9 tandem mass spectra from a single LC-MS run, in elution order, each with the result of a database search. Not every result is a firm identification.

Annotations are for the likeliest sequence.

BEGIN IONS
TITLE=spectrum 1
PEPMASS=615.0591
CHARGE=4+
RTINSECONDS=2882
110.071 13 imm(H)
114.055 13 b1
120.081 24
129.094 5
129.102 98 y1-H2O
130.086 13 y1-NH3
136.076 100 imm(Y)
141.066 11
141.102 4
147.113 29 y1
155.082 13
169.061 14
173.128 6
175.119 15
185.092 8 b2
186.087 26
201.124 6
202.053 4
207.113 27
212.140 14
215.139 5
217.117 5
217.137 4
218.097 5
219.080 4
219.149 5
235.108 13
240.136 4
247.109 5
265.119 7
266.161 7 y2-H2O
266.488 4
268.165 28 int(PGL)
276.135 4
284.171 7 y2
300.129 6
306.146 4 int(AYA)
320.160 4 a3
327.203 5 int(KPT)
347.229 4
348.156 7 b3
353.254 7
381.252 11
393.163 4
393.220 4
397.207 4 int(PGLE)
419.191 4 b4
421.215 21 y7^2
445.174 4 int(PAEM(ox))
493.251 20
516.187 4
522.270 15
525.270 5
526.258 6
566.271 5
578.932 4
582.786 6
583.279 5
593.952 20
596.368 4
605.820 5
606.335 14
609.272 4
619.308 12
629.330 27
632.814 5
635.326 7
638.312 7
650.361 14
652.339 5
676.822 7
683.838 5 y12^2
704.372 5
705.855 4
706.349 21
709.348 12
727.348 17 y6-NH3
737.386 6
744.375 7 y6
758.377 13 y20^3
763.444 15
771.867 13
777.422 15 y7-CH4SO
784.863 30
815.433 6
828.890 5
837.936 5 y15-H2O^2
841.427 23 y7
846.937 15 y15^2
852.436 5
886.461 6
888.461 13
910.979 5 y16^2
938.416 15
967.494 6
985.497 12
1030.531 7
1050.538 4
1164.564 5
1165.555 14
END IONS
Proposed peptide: (ac)-AAYAAM(ox)KPTKPGLEEPAEM(ox)IHK - 99%

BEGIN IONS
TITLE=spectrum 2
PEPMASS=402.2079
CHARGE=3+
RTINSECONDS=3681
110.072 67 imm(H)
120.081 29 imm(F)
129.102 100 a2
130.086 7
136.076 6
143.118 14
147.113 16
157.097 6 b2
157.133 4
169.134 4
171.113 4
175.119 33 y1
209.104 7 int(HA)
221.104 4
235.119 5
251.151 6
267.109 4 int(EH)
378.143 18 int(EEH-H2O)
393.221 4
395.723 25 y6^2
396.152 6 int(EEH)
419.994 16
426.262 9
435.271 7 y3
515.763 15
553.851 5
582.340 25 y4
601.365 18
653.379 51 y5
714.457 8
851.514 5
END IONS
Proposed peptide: GVEEHAFFLR - 99%

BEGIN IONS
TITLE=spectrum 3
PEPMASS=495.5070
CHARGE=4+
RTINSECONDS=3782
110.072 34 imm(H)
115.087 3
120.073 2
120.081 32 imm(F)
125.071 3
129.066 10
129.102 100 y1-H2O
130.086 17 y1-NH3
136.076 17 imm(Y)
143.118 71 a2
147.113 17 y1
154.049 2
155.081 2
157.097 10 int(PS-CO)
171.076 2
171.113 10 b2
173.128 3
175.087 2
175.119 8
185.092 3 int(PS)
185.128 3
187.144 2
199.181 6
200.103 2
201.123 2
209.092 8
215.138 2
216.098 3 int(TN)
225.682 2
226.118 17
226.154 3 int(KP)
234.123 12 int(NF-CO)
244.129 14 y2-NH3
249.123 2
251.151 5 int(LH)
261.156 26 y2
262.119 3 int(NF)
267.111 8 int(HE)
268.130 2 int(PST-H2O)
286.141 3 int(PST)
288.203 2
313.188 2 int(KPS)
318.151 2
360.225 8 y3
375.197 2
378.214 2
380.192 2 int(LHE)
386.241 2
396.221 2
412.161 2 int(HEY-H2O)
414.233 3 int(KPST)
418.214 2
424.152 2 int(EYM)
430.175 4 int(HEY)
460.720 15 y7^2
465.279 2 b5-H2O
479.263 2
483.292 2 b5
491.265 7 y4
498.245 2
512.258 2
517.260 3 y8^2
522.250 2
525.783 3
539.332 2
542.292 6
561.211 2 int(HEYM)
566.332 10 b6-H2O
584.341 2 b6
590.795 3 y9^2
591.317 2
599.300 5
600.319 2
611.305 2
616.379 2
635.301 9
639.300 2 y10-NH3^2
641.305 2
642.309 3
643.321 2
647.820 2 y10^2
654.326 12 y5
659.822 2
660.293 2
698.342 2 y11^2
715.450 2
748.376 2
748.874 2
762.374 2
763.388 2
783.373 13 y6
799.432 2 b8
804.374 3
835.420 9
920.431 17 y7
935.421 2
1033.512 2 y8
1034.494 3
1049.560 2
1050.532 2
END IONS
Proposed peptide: GIKPSTTNFLHEYMVNK - 99%

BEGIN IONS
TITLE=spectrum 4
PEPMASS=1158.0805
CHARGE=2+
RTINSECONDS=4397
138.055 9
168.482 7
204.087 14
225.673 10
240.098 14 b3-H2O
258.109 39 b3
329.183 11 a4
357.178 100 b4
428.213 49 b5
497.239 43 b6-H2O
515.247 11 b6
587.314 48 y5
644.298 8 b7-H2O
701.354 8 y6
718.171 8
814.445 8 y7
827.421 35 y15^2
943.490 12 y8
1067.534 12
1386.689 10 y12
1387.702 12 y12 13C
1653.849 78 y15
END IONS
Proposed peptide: (ac)-ASGVASFPAVDAEKELNPQTNK - 90%

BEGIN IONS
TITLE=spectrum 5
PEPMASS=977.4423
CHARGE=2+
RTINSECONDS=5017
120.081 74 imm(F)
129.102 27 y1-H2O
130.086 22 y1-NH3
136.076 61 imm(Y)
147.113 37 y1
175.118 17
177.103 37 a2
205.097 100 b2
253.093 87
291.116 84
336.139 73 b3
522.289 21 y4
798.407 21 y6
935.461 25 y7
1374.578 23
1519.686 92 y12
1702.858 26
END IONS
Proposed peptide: GFMVGSYYNHFEEFVK - 90%

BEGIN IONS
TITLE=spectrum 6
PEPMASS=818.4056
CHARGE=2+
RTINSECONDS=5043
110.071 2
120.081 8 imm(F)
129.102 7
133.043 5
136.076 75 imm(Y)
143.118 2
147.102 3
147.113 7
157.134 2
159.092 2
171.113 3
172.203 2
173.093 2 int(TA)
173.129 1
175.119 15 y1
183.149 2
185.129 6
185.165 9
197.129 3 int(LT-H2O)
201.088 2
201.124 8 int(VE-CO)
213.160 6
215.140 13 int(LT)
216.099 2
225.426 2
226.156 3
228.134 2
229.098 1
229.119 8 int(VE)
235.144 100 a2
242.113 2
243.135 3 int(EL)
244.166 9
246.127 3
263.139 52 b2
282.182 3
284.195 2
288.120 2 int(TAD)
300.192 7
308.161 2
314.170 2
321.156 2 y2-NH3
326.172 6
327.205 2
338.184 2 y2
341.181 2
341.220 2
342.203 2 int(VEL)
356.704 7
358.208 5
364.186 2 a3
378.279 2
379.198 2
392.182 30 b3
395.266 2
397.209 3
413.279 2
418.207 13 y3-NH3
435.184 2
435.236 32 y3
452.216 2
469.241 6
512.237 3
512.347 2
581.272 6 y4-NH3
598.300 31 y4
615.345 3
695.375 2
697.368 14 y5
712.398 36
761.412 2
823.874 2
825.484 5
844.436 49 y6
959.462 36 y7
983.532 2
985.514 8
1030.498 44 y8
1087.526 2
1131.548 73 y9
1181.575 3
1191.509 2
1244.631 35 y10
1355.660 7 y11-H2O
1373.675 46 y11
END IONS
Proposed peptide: YVELTADFVYPYR - 99%

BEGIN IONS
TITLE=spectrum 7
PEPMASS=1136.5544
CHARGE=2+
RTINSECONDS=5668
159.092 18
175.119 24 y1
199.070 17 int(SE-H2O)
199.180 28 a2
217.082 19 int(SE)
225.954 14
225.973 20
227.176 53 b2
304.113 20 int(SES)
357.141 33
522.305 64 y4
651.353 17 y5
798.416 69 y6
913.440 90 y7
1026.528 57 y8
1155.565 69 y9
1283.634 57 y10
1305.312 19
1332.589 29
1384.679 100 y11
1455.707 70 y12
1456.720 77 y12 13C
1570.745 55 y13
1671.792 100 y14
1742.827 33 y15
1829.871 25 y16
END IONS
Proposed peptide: ILSESATDATQEIDFESFLR - 99%

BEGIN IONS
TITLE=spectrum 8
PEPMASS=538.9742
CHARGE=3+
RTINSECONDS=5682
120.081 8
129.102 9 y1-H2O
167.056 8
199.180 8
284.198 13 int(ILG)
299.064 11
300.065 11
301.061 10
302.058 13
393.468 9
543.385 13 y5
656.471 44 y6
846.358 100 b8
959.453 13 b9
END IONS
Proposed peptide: RGVSESDDILGLLLK - 60%

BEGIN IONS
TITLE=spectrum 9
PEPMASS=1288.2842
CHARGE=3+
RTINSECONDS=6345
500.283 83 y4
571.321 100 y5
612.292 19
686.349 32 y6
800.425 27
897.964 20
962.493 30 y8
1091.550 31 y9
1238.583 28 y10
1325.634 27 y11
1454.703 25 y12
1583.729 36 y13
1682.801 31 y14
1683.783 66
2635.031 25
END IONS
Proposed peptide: LVTVEEGFPQHGVGAEIC(cam)ASVVEESFEYLDAPVER - 90%

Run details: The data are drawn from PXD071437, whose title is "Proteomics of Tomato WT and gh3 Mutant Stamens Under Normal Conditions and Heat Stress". Sample: Solanum lycopersicum. Conditions of this sample: strain: Micro-Tom; material: stamens from 10 mm floral buds. The peptides come from proteins digested with trypsin. Instrument of acquisition: Q Exactive.